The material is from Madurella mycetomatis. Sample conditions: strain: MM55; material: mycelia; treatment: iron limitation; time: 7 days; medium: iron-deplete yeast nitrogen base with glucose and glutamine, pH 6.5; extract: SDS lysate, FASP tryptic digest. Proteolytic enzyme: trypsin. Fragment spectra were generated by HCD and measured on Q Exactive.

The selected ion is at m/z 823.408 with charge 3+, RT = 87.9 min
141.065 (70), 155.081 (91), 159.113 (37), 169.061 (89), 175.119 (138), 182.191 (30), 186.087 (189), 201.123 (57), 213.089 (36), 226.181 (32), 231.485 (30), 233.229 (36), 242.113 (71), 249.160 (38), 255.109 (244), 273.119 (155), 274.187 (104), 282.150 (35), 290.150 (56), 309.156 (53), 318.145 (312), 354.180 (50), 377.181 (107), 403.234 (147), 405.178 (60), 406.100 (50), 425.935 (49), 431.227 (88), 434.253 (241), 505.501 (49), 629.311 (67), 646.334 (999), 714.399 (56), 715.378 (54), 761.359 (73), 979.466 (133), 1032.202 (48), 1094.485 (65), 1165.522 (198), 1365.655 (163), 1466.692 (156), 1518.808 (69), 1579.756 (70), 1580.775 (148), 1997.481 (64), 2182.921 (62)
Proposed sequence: ANSVSPGYILTSIADFADPDMKR
P(correct): 0.99
Other possibilities: none in contention
Formula: C108H170N28O36S
Monoisotopic mass: 2467.2053 Da
Matched intensity: 72%
Species: Madurella mycetomatis
Order not fixed by the main ion series: A1-N2, V4-I9, S12-I13, F16-A17, P19-D20, M21-K22
Explained peaks: y5 at 646.334, internal PGY at 318.145, b3-18 at 255.109, y3 at 434.253, y10 at 1165.522, b2 at 186.087, y12 at 1365.655, y13 at 1466.692, b3 at 273.119, y1 at 175.119, y8 at 979.466, internal PG at 155.081, b2-17 at 169.061, internal PGYI at 431.227, y6 at 761.359, internal SPG at 242.113, y14 at 1579.756, y5-17 at 629.311, y9 at 1094.485, internal SPGY at 405.178, internal SI at 201.123, b4-18 at 354.180